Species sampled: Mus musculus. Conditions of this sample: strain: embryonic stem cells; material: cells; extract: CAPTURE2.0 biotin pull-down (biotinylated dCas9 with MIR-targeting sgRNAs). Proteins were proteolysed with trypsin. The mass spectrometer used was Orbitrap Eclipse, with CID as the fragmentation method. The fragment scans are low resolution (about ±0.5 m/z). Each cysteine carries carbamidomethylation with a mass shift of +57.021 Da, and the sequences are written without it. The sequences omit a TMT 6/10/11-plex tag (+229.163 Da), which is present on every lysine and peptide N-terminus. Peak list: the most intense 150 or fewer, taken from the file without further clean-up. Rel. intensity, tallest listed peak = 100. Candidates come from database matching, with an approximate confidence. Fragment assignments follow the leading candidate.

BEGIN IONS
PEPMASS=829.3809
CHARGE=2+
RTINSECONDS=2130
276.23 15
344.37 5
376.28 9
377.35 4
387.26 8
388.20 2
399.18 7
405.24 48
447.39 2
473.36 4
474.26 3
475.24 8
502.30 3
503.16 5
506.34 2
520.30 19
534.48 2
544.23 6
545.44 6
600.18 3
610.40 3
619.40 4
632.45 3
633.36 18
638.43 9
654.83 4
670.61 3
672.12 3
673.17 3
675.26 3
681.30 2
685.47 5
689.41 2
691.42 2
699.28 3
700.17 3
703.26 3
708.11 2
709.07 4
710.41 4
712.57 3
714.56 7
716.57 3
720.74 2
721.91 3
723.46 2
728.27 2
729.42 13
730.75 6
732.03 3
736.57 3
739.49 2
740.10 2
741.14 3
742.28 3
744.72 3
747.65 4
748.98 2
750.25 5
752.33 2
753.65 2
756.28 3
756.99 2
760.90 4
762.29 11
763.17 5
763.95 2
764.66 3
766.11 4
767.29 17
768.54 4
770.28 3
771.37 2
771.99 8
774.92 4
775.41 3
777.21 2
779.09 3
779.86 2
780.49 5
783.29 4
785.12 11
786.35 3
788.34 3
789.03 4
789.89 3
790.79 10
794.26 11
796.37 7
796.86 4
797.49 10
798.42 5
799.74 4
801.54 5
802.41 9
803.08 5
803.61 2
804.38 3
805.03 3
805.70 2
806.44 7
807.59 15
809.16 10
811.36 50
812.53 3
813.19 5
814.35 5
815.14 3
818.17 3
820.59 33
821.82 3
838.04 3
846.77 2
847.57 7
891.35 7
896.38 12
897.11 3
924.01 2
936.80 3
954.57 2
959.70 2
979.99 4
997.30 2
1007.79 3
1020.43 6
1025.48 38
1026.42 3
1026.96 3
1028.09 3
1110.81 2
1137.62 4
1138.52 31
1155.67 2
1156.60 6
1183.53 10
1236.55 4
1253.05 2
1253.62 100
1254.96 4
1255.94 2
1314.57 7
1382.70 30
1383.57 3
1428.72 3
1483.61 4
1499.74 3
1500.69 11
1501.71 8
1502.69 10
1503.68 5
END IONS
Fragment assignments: 276.23 is y2 | 387.26 is y3-H2O | 405.24 is y3 | 475.24 is b2 | 520.30 is y4 | 610.40 is a3 | 633.36 is y5 | 638.43 is b3 | 739.49 is a4 | 762.29 is y6 | 763.17 is y6 13C | 767.29 is b4 | 820.59 is precursor-H2O(2+) | 891.35 is y7 | 896.38 is b5 | 1020.43 is y8 | 1025.48 is b6 | 1026.42 is b6 13C | 1138.52 is b7 | 1183.53 is y9 | 1236.55 is b8-NH3 | 1253.62 is b8 | 1314.57 is y10 | 1382.70 is b9 | 1383.57 is b9 13C | 1483.61 is b10
Sequences that fit:
1. NMYEEEIN(deam)ETR (confident, 99%)
Elemental formula: C66[13C]4H109N16[15N]O27S
Monoisotopic mass: 1656.7504 Da
Mass error: -1.9 ppm
Matched intensity: 45%
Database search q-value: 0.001
Residues whose order the peaks leave open: none